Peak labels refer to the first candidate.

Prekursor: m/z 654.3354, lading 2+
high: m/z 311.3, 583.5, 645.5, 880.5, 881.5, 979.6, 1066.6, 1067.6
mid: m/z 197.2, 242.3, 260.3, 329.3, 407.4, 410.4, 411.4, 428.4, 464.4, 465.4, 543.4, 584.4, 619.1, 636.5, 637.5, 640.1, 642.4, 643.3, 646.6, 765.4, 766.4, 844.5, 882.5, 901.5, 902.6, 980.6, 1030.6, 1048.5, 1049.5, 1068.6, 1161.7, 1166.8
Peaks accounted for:
260.3,y2 +IK
407.4,y3 +F
464.4,y4 +G
765.4,y6 +DW
880.5,y7 +D
979.6,y8 +V
1066.6,y9 +S
583.5,y10++ +V
619.1,y11++ +A
242.3,b3 +AAV
329.3,b4 +S
428.4,b5 +V
543.4,b6 +D
844.5,b8 +DW
901.5,b9 +G
1048.5,b10 +F
1161.7,b11 +I
311.3,b4-H2O
410.4,b5-H2O
1030.6,b10-H2O
645.5,prec-H2O++
411.4,b5-H2O isotope
465.4,y4 isotope
766.4,y6 isotope
881.5,y7 isotope
980.6,y8 isotope
1049.5,b10 isotope
1067.6,y9 isotope
Interpretation: AAVSVDDWGFIK [confident]
Chemical formula: C61H90N14O18
Matched intensity: 88%
Bond coverage: 10 of 11
Observed mass: 1306.656 Da

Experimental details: The study's record names Bathymodiolus thermophilus and Bathymodiolus azoricus. Digestion protease: trypsin. Low-resolution MS/MS; allow 0.5 m/z on fragment masses.